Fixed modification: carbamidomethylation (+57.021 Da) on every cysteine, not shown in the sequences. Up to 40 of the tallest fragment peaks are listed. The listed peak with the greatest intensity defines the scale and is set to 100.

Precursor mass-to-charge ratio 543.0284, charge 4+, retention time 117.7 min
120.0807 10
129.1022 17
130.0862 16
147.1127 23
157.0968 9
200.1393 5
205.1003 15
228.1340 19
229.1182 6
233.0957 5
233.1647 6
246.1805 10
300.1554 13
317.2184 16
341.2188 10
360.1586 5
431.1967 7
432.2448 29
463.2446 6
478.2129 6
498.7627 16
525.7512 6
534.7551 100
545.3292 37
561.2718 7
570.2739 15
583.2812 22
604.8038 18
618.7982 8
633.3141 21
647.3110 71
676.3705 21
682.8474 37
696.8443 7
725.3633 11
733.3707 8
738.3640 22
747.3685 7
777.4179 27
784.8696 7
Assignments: [(147.11, "y1 +K"), (246.18, "y2 +V"), (317.22, "y3 +A"), (432.24, "y4 +D"), (545.33, "y5 +I"), (676.37, "y6 +M"), (777.42, "y7 +T"), (784.87, "y16²⁺"), (228.13, "b2 +LN"), (341.22, "b3 +L"), (129.10, "y1-H2O"), (130.09, "y1-NH3"), (200.14, "a2"), (300.16, "int IDA"), (360.16, "int MID"), (431.20, "int MIDA"), (120.08, "immonium F")]
Leading candidate: LNLFIGASVDPAGVTMIDAVK plus a calcium ion in place of two protons (+37.947 Da), site not determined
Chance of being right: 0.90
Neutral mass: 2168.084 Da

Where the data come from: The proteins underwent trypsin digestion. Fragmentation was carried out by HCD, with Orbitrap Exploris 480 as the instrument.